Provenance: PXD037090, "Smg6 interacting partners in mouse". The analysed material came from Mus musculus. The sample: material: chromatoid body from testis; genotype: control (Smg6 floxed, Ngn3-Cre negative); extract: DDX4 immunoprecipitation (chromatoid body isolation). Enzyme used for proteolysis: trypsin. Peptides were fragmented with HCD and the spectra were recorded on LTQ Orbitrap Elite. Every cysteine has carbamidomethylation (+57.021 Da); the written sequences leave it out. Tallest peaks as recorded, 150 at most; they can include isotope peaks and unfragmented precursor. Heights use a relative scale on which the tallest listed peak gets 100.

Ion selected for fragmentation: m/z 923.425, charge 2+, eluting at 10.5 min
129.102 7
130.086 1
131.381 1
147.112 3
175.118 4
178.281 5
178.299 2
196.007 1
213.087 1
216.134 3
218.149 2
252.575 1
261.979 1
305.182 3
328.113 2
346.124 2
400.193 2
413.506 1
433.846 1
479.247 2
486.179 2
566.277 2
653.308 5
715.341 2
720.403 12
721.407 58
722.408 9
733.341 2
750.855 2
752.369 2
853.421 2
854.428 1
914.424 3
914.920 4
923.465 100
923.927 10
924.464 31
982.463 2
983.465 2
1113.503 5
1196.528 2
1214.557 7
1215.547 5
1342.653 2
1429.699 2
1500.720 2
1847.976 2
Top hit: ETDASKTMETVSSSSSAK, 99%
Modified residues: none
Elemental formula: C72H124N20O34S
Backbone bonds with an ion: 14 of 17
Measured neutral mass: 1844.835 Da
Fragment annotation: 129.102 = y1-H2O | 130.086 = y1-NH3 | 147.112 = y1 | 213.087 = b2-H2O | 218.149 = y2 | 305.182 = y3 | 328.113 = b3-H2O | 346.124 = b3 | 479.247 = y5 | 486.179 = b5-H2O | 566.277 = y6 | 653.308 = y7 | 715.341 = y14++ | 733.341 = b7 | 750.855 = y15++ | 752.369 = y8 | 853.421 = y9 | 854.428 = y9 isotope | 914.424 = parent-H2O++ | 914.920 = parent-H2O++ isotope | 982.463 = y10 | 983.465 = y10 isotope | 1113.503 = y11 | 1196.528 = y12-H2O | 1214.557 = y12 | 1342.653 = y13 | 1429.699 = y14 | 1500.720 = y15